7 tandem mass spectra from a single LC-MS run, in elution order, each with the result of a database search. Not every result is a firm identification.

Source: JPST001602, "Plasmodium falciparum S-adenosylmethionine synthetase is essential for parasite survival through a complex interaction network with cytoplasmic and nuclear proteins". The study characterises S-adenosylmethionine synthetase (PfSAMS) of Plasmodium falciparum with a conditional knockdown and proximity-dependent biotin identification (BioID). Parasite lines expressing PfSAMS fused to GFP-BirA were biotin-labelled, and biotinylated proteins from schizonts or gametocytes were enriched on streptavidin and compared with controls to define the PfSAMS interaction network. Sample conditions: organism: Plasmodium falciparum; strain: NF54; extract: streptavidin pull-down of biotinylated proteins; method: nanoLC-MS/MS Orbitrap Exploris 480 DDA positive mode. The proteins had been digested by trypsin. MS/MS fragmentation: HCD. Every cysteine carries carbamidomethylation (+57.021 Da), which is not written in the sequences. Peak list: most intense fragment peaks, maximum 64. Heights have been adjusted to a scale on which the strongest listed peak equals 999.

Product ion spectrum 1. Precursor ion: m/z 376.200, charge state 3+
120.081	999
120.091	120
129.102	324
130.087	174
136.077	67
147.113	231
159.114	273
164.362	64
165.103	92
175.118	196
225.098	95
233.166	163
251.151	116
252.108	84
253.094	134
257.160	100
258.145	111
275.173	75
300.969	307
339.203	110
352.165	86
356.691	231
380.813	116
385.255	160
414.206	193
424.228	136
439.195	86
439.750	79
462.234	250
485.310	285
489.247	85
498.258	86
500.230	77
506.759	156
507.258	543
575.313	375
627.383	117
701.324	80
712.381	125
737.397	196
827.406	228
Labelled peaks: 175.118 -> y1 +R | 462.234 -> y4 +ESA | 575.313 -> y5 +I | 712.381 -> y6 +H | 356.691 -> y6++ | 827.406 -> y7 +D | 414.206 -> y7++ | 507.258 -> y9++ +SV | 498.258 -> y9-H2O++ | 352.165 -> VDH internal | 439.195 -> SVDH internal
Match: ISVDHIESAR
Estimated probability: 99%
Alternatives: n/a

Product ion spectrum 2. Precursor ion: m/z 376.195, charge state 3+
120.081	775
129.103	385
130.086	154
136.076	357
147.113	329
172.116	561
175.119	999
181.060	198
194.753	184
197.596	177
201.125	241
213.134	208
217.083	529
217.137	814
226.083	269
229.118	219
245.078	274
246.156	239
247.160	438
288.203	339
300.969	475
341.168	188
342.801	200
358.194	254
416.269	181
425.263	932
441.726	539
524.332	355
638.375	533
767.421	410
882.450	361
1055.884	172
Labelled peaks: 175.119 -> y1 +R | 288.203 -> y2 +L | 425.263 -> y3 +H | 213.134 -> y3++ | 524.332 -> y4 +V | 638.375 -> y5 +N | 767.421 -> y6 +E | 882.450 -> y7 +D | 441.726 -> y7++ | 217.137 -> a2 | 201.125 -> ID-CO internal | 217.083 -> DE-CO internal | 229.118 -> ID internal | 245.078 -> DE internal
Match: MIDENVHLR
Estimated probability: 99%
Alternatives: n/a

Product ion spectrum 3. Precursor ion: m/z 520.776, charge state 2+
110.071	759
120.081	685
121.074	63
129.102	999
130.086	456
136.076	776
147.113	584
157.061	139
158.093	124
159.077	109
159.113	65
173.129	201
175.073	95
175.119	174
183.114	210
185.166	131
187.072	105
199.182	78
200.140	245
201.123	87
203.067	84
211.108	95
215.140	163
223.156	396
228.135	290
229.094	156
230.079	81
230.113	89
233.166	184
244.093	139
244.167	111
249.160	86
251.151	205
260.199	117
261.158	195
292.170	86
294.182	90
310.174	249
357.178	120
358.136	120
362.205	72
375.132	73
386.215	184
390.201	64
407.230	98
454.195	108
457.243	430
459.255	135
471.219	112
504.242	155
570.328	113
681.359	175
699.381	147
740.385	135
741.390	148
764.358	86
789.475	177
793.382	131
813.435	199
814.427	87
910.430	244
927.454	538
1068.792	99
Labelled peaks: 147.113 -> y1 +K | 310.174 -> y2 +Y | 457.243 -> y3 +F | 570.328 -> y4 +I | 699.381 -> y5 +E | 927.454 -> y7 +NN | 228.135 -> b2 +IN | 471.219 -> b4 +NE | 129.102 -> y1-H2O | 130.086 -> y1-NH3 | 681.359 -> y5-H2O | 910.430 -> y7-NH3 | 211.108 -> b2-NH3 | 454.195 -> b4-NH3 | 200.140 -> a2 | 229.094 -> NN internal | 233.166 -> IF-CO internal | 244.093 -> NE internal | 261.158 -> IF internal | 357.178 -> NEI internal | 358.136 -> NNE internal | 390.201 -> EIF internal | 504.242 -> NEIF internal | 120.081 -> imm. F | 136.076 -> imm. Y
Match: INNEIFYK
Estimated probability: 99%
Alternatives: n/a

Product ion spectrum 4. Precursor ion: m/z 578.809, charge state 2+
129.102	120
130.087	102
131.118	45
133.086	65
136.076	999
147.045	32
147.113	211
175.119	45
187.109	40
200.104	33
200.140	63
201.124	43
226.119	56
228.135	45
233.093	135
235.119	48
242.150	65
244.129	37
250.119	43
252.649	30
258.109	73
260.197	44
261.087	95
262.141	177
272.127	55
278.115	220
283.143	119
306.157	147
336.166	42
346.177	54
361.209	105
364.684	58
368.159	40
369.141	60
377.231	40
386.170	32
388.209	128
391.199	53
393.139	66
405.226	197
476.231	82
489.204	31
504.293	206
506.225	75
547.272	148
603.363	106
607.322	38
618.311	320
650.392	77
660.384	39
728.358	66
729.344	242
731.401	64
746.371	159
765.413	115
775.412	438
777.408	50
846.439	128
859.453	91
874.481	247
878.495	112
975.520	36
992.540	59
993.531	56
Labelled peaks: no ion series assigned
Match: not identified

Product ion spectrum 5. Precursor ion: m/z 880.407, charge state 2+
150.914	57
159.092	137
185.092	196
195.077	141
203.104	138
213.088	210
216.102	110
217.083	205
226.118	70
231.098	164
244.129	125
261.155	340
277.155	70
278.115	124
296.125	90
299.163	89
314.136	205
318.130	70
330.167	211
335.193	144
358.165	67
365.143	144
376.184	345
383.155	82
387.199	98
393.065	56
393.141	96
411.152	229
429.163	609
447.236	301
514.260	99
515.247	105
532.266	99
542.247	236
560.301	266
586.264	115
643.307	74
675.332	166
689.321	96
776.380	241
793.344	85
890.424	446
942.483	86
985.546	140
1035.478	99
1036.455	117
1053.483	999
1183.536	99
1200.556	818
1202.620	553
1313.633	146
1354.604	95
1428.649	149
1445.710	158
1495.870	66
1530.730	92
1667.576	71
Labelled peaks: 261.155 -> y2 +NK | 376.184 -> y3 +D | 560.301 -> y5 +LA | 675.332 -> y6 +D | 776.380 -> y7 +T | 890.424 -> y8 +N | 1053.483 -> y9 +Y | 1200.556 -> y10 +F | 1313.633 -> y11 +L | 231.098 -> b2 +ET | 244.129 -> y2-NH3 | 1035.478 -> y9-H2O | 1036.455 -> y9-NH3 | 1183.536 -> y10-NH3 | 213.088 -> b2-H2O | 314.136 -> b3-H2O | 429.163 -> b4-H2O | 542.247 -> b5-H2O | 689.321 -> b6-H2O | 203.104 -> a2 | 217.083 -> TD internal | 278.115 -> YN internal | 318.130 -> TTD internal | 330.167 -> TDL internal
Match: ETTDLFYNTDLADNK
Estimated probability: 99%
Alternatives: n/a

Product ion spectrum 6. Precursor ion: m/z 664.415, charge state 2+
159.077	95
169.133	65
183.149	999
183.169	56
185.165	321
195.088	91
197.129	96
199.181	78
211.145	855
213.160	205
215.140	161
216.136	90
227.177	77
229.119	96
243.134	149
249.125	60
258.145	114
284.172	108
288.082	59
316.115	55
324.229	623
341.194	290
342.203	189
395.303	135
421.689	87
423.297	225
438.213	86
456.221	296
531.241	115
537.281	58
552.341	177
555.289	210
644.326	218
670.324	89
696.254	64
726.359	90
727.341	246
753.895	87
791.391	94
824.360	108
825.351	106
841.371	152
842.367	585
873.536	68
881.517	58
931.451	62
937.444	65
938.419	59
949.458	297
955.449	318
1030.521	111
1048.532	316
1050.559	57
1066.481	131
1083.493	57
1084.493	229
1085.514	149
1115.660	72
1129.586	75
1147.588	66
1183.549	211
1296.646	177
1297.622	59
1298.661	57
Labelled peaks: no ion series assigned
Match: none found

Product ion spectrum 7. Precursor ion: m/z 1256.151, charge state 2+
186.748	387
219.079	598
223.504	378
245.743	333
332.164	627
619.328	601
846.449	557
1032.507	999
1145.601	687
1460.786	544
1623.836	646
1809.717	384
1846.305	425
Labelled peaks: 619.328 -> y5 | 846.449 -> y7 +NI | 1032.507 -> y9 +GE | 1145.601 -> y10 +I | 1460.786 -> y13 +TTI | 1623.836 -> y14 +Y | 219.079 -> b2 +SM | 332.164 -> b3 +I
Match: SMIITDNLYTTIIGENINMNLK
Estimated probability: 90%
Alternatives: n/a